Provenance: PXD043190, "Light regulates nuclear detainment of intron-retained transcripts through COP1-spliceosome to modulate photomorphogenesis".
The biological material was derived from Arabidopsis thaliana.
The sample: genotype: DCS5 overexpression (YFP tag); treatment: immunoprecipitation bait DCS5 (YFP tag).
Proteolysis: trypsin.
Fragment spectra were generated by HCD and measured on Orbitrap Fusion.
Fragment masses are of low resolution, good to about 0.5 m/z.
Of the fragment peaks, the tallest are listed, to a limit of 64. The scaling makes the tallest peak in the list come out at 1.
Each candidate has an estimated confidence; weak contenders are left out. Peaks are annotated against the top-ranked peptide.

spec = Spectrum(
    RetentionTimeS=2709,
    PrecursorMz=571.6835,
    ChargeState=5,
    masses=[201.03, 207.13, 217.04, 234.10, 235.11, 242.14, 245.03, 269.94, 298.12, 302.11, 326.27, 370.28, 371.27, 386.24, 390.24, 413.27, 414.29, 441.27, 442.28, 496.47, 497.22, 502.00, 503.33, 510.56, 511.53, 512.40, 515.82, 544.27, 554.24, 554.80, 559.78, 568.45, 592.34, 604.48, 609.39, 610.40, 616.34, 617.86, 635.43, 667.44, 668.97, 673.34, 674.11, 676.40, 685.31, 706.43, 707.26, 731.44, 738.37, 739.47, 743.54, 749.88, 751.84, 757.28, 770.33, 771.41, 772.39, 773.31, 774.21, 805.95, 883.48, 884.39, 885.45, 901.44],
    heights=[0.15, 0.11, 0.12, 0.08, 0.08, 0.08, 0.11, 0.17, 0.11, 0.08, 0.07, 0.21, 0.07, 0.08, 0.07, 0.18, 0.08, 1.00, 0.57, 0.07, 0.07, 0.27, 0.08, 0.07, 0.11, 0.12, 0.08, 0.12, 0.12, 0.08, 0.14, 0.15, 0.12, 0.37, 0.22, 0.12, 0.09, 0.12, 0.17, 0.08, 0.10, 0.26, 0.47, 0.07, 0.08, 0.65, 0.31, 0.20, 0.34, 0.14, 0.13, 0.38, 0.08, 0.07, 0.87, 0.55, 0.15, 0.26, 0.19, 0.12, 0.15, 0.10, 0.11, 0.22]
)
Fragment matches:
y2+	234.10
b6++	269.94
b4+	370.28
b4+ M+1	371.27
a5+	413.27
b5+	441.27
y4+	544.27
b7-NH3+ or y15+++	592.34
b7+	609.39
b7+ M+1	610.40
y10++	616.34
y5+	673.34
y18+++	706.43
b8+	738.37
b8+ M+1	739.47
y6+	770.33
y6+ M+1	771.41
y7+	883.48
y7+ M+1	884.39
Possible sequences:
1) KAGLAPAEVDEDGKEINPHIPEYM[+15.9949]SK (high)
Mass error: -1.5 ppm; Share of listed intensity explained: 45%; Precursor neutral mass: 2853.381 Da